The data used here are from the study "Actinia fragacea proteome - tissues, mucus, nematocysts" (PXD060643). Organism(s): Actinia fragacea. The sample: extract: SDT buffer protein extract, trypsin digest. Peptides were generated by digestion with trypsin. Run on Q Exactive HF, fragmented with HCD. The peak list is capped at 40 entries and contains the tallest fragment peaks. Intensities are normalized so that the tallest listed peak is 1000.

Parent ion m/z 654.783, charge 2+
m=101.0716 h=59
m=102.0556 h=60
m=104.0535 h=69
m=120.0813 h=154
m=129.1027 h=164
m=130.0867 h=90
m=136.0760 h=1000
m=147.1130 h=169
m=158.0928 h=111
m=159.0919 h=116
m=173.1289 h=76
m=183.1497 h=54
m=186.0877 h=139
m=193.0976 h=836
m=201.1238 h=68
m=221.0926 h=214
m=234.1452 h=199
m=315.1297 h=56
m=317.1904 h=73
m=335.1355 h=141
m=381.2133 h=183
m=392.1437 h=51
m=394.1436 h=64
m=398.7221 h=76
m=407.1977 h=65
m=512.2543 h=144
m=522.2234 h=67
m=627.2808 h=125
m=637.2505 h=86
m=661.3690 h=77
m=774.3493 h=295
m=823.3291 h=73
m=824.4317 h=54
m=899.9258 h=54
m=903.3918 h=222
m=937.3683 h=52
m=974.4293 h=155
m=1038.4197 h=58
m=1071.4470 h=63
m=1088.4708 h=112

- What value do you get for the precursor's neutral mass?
  M = (m/z − 1.00728) × 2 = 1307.551 Da.

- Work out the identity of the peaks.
  147.1130 (y1); 234.1452 (y2); 381.2133 (y3); 512.2543 (y4); 627.2808 (y5); 774.3493 (y6); 903.3918 (y7); 974.4293 (y8); 1088.4708 (y9); 221.0926 (b2); 335.1355 (b3); 129.1027 (y1-H2O); 130.0867 (y1-NH3); 1071.4470 (y9-NH3); 193.0976 (a2); 158.0928 (int(NA-CO)); 186.0877 (int(NA)); 315.1297 (int(NAE)); 392.1437 (int(EFD)); 394.1436 (int(FDM)); 102.0556 (E immonium); 104.0535 (M immonium); 120.0813 (F immonium); 136.0760 (Y immonium)

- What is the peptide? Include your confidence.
  1) GYNAEFDMFSK | 99%

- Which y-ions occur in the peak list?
  y1, y2, y3, y4, y5, y6, y7, y8 and y9.

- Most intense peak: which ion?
  At m/z 136.0760: Y immonium, corresponding to the immonium ion of tyrosine.

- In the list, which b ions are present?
  b2 and b3.